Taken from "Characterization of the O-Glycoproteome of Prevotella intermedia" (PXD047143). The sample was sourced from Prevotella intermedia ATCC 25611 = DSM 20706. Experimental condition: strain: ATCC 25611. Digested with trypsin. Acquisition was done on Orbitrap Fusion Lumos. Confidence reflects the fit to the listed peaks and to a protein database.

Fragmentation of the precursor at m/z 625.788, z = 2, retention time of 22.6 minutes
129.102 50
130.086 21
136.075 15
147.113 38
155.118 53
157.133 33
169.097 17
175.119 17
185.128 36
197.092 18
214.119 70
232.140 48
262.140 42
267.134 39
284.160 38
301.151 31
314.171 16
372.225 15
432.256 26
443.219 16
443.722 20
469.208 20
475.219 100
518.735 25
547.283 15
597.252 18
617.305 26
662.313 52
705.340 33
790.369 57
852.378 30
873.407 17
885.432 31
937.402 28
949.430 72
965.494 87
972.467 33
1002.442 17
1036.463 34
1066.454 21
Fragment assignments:
* 157.133 = a2
* 175.119 = y1
* 185.128 = b2
* 232.140 = y2
* 314.171 = b3
* 432.256 = y4
* 469.208 = y8^2
* 547.283 = y5
* 662.313 = y6
* 790.369 = y7
* 873.407 = y8-64
* 937.402 = y8
* 1002.442 = y9-64
* 1066.454 = y9
Rank 1: LAEM[+15.9949]QDN[+0.9840]SIGR [0.99]
Modified residues: oxidation on M4 and deamidation on N7; Formula: C49H83N15O21S; Monoisotopic mass: 1249.5609 Da; Matched intensity: 29%; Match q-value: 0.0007; Source protein: Alkyl hydroperoxide reductase C (ahpC, A0A0H5B3W0); Residues: 134-144; Taxon: Prevotella intermedia; Measured neutral mass: 1249.561 Da; Order not shown by the fragments: L1-A2, S8-I9